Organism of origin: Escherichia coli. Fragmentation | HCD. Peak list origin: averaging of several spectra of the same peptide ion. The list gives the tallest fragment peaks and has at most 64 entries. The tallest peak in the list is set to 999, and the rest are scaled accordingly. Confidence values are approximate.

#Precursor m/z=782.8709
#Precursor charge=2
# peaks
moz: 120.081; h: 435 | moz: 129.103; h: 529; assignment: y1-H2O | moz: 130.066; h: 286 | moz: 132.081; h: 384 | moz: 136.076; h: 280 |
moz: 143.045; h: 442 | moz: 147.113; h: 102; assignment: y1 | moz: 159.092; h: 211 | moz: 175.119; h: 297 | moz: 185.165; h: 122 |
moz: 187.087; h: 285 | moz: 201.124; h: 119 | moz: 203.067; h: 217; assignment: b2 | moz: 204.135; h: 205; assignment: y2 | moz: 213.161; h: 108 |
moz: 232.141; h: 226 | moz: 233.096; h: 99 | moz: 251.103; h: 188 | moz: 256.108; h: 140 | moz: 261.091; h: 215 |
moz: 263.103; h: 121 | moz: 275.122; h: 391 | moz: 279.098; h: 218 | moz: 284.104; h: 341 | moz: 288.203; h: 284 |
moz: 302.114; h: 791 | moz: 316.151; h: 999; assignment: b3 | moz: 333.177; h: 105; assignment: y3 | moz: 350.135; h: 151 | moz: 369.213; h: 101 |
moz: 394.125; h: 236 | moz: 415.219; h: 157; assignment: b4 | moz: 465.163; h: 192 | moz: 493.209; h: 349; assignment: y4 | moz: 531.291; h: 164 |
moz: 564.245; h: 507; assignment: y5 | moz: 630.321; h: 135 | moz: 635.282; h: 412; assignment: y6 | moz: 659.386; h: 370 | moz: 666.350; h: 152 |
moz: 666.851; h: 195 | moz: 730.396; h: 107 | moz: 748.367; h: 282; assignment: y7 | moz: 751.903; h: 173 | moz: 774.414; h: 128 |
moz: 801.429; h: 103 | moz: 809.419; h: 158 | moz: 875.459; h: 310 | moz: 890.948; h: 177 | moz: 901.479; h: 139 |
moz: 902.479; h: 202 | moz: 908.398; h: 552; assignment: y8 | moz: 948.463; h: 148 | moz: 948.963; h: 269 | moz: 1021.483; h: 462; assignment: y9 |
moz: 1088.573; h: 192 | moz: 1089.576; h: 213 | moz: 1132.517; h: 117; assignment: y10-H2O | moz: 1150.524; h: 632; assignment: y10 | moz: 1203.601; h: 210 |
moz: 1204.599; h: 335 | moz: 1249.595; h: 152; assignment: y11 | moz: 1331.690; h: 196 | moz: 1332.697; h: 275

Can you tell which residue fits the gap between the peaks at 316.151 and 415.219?
Observed difference: 99.068. Matching residue: valine (V). Residue mass: 99.068.

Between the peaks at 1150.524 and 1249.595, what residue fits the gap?
A residue mass of 99.068, that of valine (V), matches the observed gap of 99.071.

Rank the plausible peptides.
1. SDLVELC(+57.02)LAAC(+57.02)EGK	99%

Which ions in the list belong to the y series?
y1, y2, y3, y4, y5, y6, y7, y8, y9, y10 and y11.

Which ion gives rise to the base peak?
The peak at m/z 316.151 belongs to b3, i.e. the first 3 residues (SDL), charge 1+.